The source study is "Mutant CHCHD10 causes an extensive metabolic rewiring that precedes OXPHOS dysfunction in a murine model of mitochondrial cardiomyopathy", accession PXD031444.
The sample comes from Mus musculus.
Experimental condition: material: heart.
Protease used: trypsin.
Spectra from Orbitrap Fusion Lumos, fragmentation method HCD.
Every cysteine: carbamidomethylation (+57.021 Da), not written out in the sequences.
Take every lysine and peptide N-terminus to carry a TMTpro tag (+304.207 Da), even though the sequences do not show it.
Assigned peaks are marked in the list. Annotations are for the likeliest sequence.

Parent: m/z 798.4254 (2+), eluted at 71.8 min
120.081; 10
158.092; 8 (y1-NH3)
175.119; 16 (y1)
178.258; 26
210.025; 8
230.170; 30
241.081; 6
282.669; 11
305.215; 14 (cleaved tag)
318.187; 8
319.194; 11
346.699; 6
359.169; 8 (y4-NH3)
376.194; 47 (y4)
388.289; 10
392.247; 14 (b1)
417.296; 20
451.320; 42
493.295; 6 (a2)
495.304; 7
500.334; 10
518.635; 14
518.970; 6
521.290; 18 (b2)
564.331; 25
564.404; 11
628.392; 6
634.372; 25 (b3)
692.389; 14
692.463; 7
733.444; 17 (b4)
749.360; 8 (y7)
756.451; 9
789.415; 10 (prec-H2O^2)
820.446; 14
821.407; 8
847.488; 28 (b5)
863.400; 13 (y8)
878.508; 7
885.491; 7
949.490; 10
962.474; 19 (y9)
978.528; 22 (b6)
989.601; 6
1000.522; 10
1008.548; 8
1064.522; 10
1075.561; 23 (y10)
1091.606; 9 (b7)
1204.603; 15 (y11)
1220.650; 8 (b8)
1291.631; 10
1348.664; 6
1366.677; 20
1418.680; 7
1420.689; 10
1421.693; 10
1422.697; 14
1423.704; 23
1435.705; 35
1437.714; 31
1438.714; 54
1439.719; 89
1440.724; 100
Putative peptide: SEIVNMLEGSGR, 0.99
Mods: only the fixed ones
Elemental formula: C60[13C]7H115N17[15N]2O23S
Error: +3.3 ppm
Bond coverage: 9 of 11
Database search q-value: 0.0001
Protein match: Ankyrin-1 (Ank1, Q02357)
Organism: Mus musculus
Order not shown by the fragments: G9-G11